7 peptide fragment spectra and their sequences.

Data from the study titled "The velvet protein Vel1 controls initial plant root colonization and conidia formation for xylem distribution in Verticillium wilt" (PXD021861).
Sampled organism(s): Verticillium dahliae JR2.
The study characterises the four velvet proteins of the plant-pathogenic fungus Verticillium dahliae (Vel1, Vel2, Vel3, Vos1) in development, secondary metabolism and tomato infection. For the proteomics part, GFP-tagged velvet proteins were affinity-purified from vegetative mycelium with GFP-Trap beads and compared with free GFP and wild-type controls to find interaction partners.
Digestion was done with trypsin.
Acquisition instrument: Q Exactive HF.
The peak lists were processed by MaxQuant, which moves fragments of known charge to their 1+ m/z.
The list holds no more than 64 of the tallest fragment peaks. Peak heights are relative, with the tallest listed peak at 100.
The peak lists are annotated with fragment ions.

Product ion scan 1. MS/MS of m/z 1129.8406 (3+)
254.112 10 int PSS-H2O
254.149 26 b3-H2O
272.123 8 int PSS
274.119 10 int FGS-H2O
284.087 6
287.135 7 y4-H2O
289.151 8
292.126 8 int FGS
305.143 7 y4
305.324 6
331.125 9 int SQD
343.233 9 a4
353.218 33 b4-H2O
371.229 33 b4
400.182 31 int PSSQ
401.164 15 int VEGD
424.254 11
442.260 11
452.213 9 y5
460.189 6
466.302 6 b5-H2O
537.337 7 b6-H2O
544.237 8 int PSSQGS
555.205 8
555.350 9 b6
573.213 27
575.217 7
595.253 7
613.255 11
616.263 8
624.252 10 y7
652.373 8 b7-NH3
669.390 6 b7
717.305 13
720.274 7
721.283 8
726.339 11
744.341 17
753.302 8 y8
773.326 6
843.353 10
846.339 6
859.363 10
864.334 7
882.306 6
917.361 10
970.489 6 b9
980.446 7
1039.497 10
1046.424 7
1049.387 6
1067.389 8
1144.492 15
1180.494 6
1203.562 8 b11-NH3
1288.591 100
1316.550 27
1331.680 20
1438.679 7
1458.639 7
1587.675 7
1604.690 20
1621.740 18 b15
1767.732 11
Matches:
* IASVLANWDSYSQDAPSSQGSSINGVEGDFGSAA: 0.90
Intensity explained: 39% | Precursor neutral mass: 3386.500 Da

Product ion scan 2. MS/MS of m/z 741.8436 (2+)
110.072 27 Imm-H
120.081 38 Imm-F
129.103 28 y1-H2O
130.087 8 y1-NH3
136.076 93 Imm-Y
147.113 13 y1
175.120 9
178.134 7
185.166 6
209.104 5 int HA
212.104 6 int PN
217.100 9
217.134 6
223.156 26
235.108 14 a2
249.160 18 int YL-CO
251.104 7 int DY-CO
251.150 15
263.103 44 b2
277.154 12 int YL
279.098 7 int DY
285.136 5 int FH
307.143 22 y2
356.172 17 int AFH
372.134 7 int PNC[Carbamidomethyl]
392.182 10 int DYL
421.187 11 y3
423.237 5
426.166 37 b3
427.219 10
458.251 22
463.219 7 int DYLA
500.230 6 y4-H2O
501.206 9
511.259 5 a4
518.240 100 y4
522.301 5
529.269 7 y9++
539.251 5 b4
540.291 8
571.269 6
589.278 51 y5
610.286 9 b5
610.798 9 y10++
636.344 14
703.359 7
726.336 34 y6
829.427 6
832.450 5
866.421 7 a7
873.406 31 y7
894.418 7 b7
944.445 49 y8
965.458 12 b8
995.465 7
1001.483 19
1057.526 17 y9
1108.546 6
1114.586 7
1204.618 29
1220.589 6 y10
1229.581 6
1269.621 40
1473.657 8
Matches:
* FDYLAFHAPNC[Carbamidomethyl]K: 0.99
Intensity explained: 73% | Precursor neutral mass: 1481.673 Da

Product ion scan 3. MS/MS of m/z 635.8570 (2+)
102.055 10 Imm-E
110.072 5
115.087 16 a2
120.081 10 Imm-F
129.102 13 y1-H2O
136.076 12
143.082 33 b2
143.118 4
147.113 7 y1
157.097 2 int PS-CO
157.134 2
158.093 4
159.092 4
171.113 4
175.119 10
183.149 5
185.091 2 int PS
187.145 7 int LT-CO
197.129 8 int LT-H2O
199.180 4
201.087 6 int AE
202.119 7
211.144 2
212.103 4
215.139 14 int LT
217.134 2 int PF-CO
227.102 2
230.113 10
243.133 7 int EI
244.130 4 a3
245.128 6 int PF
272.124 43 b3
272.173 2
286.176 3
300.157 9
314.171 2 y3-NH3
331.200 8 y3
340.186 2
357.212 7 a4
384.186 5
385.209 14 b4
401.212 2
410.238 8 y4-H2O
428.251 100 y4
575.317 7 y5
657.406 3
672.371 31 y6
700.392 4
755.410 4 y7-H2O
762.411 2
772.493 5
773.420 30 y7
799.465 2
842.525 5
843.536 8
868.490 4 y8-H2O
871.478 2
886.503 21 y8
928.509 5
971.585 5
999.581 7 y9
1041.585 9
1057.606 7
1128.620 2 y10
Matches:
* AAEILTPFPPSK: 0.99
Intensity explained: 73% | Precursor neutral mass: 1269.699 Da

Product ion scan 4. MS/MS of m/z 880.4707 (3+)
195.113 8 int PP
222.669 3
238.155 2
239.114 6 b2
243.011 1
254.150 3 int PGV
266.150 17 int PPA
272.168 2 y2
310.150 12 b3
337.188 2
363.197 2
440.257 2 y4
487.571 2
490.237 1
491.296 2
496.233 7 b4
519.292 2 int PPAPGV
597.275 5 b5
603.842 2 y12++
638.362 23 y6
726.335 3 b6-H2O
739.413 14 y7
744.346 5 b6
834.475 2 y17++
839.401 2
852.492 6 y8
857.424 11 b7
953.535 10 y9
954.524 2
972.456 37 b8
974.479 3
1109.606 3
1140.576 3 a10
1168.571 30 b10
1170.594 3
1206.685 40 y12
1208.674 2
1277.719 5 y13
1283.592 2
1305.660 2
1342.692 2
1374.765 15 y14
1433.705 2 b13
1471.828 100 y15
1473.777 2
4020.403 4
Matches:
* THAWTFLDPVPPAPGVTLTPTPAPR: 0.99
Intensity explained: 90% | Precursor neutral mass: 2638.390 Da

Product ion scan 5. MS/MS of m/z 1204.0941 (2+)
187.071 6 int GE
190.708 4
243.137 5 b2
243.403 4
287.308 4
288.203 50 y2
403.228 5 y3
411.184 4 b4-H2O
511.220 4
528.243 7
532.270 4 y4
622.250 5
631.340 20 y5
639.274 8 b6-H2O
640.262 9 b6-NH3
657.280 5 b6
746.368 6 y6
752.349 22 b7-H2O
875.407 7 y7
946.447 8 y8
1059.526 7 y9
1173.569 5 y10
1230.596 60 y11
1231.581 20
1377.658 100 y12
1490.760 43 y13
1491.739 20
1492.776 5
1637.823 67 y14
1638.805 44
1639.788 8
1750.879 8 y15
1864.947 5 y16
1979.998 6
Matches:
* EIGENNIFLFGNLAEDVEDLR: 0.99
Intensity explained: 78% | Precursor neutral mass: 2406.174 Da

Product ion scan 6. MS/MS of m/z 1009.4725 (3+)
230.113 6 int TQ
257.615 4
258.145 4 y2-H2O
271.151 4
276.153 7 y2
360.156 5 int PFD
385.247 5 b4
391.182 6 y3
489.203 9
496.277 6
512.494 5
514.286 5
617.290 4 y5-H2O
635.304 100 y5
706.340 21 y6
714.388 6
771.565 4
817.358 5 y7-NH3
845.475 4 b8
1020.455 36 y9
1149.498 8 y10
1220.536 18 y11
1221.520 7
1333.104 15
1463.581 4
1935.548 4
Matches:
* LSLALEFASATTTQEDGAAEGEQAPFDEK: 0.90
Intensity explained: 76% | Precursor neutral mass: 3025.396 Da

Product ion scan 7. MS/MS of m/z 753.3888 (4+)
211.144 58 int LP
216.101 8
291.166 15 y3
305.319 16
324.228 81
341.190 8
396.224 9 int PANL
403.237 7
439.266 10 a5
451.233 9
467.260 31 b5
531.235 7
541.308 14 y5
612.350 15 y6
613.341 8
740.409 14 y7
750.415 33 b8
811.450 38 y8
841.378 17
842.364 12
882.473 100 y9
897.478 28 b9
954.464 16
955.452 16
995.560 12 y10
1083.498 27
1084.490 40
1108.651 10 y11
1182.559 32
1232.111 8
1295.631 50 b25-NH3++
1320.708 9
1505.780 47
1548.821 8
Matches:
* APANLPSVFNATSQDIEM[Oxidation]LLAAQAHIGSK: 0.90
Intensity explained: 54% | Precursor neutral mass: 3009.526 Da